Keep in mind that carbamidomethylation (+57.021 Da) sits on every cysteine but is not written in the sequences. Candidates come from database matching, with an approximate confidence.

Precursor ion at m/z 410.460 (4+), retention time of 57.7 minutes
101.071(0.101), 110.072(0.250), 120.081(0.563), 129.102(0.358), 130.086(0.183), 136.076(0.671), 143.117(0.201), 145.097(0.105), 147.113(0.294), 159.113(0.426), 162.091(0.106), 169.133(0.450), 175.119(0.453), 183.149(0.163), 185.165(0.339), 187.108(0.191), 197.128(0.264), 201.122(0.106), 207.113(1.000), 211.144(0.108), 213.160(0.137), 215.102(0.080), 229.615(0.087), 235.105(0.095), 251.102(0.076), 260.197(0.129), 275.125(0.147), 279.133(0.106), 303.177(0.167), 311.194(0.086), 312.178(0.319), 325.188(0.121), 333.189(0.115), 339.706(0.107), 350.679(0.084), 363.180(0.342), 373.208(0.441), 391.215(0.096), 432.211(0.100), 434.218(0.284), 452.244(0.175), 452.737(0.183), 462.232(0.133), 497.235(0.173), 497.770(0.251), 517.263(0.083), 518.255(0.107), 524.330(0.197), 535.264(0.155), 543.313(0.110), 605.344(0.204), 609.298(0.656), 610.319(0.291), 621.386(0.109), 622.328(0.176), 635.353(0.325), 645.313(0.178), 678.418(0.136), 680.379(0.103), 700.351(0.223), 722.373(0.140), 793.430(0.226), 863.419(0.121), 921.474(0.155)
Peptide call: HHQTPVYLGATAGMR
Est. probability: 99%
Alternatives: n/a
Mods: none
Bonds covered: 8 of 14
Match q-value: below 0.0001
Source protein: Ectonucleoside triphosphate diphosphohydrolase 1 (Entpd1, P55772)
Residues: 121-135
Observed mass: 1637.811 Da
Residues the ladder does not order: Q3-V6, L8-G9, G13-M14
Fragment ions:
101.071(0.101) <Q immonium>, 110.072(0.250) <H immonium>, 120.081(0.563) <unknown>, 129.102(0.358) <unknown>, 130.086(0.183) <unknown>, 136.076(0.671) <Y immonium>, 143.117(0.201) <unknown>, 145.097(0.105) <unknown>, 147.113(0.294) <unknown>, 159.113(0.426) <unknown>, 162.091(0.106) <unknown>, 169.133(0.450) <unknown>, 175.119(0.453) <y1>, 183.149(0.163) <unknown>, 185.165(0.339) <unknown>, 187.108(0.191) <unknown>, 197.128(0.264) <unknown>, 201.122(0.106) <unknown>, 207.113(1.000) <unknown>, 211.144(0.108) <unknown>, 213.160(0.137) <unknown>, 215.102(0.080) <unknown>, 229.615(0.087) <unknown>, 235.105(0.095) <unknown>, 251.102(0.076) <unknown>, 260.197(0.129) <unknown>, 275.125(0.147) <b2>, 279.133(0.106) <unknown>, 303.177(0.167) <unknown>, 311.194(0.086) <unknown>, 312.178(0.319) <unknown>, 325.188(0.121) <unknown>, 333.189(0.115) <unknown>, 339.706(0.107) <unknown>, 350.679(0.084) <b6^2>, 363.180(0.342) <y3>, 373.208(0.441) <unknown>, 391.215(0.096) <unknown>, 432.211(0.100) <b7^2>, 434.218(0.284) <y4>, 452.244(0.175) <unknown>, 452.737(0.183) <unknown>, 462.232(0.133) <unknown>, 497.235(0.173) <unknown>, 497.770(0.251) <unknown>, 517.263(0.083) <b9^2>, 518.255(0.107) <unknown>, 524.330(0.197) <unknown>, 535.264(0.155) <y5>, 543.313(0.110) <unknown>, 605.344(0.204) <unknown>, 609.298(0.656) <unknown>, 610.319(0.291) <unknown>, 621.386(0.109) <unknown>, 622.328(0.176) <unknown>, 635.353(0.325) <unknown>, 645.313(0.178) <y7-H2O>, 678.418(0.136) <unknown>, 680.379(0.103) <unknown>, 700.351(0.223) <b6>, 722.373(0.140) <unknown>, 793.430(0.226) <unknown>, 863.419(0.121) <b7>, 921.474(0.155) <unknown>

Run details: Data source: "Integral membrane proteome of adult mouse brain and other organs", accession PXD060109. Organism(s): Mus musculus. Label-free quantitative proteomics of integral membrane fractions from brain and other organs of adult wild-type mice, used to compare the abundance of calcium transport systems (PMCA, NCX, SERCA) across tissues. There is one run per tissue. Sample conditions: genotype: wild type; material: spleen; extract: integral membrane fraction (carbonate-extracted); time: adult. Proteolysis was carried out with trypsin.